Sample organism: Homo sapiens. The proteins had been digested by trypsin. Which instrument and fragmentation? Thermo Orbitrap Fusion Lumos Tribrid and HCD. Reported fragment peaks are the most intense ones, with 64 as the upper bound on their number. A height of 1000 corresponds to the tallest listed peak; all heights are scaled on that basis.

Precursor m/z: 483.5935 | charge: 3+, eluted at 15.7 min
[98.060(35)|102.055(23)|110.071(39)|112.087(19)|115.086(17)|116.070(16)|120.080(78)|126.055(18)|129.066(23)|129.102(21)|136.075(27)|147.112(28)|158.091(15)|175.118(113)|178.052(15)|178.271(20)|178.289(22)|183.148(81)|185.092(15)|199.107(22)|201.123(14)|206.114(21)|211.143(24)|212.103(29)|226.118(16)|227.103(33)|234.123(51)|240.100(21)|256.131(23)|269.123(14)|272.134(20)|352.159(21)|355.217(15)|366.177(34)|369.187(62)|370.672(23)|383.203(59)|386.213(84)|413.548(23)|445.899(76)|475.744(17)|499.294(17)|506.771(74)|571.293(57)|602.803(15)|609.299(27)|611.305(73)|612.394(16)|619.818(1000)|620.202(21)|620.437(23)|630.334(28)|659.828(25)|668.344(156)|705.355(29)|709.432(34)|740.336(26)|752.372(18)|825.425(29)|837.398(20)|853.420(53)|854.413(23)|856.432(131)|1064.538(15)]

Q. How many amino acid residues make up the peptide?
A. Its length is 12 residues.

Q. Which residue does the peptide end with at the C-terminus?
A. Arginine [R].

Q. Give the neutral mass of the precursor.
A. 1447.759 Da, the result of (m/z minus 1.00728) times 3.

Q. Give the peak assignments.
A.
175.118  y1
386.213  y3
499.294  y4
630.334  y5
856.432  y7
506.771  y8++
571.293  y9++
619.818  y10++
413.548  y10+++
668.344  y11++
445.899  y11+++
211.143  b2
475.744  b8++
158.091  y1-NH3
272.134  y2-NH3
369.187  y3-NH3
611.305  y10-NH3++
659.828  y11-NH3++
183.148  a2
199.107  int(PE-CO)
212.103  int(PN)
227.103  int(PE)
383.203  int(PER)
609.299  int(PERPE)
740.336  int(PERPEM)
102.055  immonium E
112.087  immonium R-NH3

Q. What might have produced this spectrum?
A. IPPERPEMLPNR
P(correct): 99%